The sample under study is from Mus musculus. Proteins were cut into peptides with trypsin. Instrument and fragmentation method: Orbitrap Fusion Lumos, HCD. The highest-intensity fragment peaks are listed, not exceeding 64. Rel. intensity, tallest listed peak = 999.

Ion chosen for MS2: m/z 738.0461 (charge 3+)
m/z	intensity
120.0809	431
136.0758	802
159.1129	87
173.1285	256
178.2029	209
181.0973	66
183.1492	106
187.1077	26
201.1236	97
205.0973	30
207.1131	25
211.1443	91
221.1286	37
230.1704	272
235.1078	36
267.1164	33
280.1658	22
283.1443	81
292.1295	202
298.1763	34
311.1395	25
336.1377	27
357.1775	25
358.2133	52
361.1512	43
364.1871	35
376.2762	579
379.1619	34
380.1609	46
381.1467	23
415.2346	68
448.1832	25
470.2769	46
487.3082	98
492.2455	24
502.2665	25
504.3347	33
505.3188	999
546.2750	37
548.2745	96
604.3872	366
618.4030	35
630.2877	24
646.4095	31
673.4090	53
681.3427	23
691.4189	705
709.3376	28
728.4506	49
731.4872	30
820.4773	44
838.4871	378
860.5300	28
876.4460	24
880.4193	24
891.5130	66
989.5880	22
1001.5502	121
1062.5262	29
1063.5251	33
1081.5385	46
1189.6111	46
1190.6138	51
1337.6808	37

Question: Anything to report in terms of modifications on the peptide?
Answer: Yes. Modification entry: a TMT 6/10/11-plex tag on K17.

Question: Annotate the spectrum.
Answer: {"y1": 376.2762, "y2": 505.3188, "y3": 604.3872, "y4": 691.4189, "y5": 838.4871, "y6": 1001.5502, "y8": 1189.6111, "b2": 201.1236, "b3": 364.1871, "b4": 492.2455, "b8": 876.4460, "y2-H2O": 487.3082, "y4-H2O": 673.4090, "y5-H2O": 820.4773, "b10-H2O": 1062.5262, "a2": 173.1285, "internal SV-CO": 159.1129, "internal PL-CO": 183.1492, "internal SV": 187.1077, "internal FG": 205.0973, "internal FS-CO": 207.1131, "internal PL": 211.1443, "internal FS": 235.1078, "internal SPL-H2O": 280.1658, "internal YF-CO": 283.1443, "internal YQ": 292.1295, "internal SPL": 298.1763, "internal YF": 311.1395, "internal FGM": 336.1377, "internal PLF": 358.2133, "internal YQS-H2O": 361.1512, "internal YQS": 379.1619, "internal PLFG": 415.2346, "internal PLFGM": 546.2750, "internal PLFGMY": 709.3376, "imm(F)": 120.0809, "imm(Y)": 136.0758, "cleaved tag": 230.1704, "b10-H2O+i": 1063.5251, "y8+i": 1190.6138}

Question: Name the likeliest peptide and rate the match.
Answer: SIYQSSPLFGMYFSVEK(tmt) (almost certain, 99%)

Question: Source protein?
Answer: Mitochondrial amidoxime reducing component 2 (Mtarc2, Q922Q1), residues 307 to 323.

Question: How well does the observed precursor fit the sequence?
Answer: The calculated m/z comes out at 738.0448, for an error of +1.8 ppm.

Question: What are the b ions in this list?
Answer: b2, b3, b4 and b8.